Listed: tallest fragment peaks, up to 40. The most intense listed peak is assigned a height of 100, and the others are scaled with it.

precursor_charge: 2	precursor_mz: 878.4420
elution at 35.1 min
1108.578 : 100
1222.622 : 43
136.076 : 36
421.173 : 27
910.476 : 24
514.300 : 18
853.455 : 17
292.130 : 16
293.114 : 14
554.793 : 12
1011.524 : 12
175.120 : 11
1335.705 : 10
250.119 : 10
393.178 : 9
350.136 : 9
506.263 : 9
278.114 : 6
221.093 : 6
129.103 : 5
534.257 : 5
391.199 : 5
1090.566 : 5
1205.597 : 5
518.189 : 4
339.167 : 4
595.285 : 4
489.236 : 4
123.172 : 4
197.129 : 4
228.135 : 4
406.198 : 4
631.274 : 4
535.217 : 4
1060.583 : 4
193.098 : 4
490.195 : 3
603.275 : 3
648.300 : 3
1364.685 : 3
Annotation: 175.12 -> y1, 514.30 -> y4, 853.46 -> y7, 910.48 -> y8, 1011.52 -> y9, 506.26 -> y9++, 1108.58 -> y10, 554.79 -> y10++, 1222.62 -> y11, 1335.71 -> y12, 292.13 -> b3, 421.17 -> b4, 534.26 -> b5, 648.30 -> b6, 1090.57 -> y10-H2O, 1205.60 -> y11-NH3, 631.27 -> b6-NH3, 393.18 -> a4, 193.10 -> internal GY-CO, 221.09 -> internal GY, 228.14 -> internal IN, 293.11 -> internal YE, 350.14 -> internal GYE, 406.20 -> internal YEI, 595.29 -> internal PTGPNQ, 136.08 -> immonium Y
Suggested sequence: AGYEINPTGPNQPIER (near certain, 99%)
Theoretical neutral mass: 1754.8588 Da
Precursor mass error: +6.1 ppm
Matched intensity: 87%
Bonds covered: 9 of 15
Residues whose order the peaks leave open: A1-Y3, P10-Q12, P13-E15

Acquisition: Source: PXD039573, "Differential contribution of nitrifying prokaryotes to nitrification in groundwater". Conditions of this sample: material: groundwater filter biomass (0.2 µm); setting: karstic carbonate rock aquifer groundwater; extract: phenol-chloroform protein extract, in-gel tryptic digest. The digest was prepared with trypsin. Mass spectrometer: Q Exactive HF. Fragmentation method: HCD.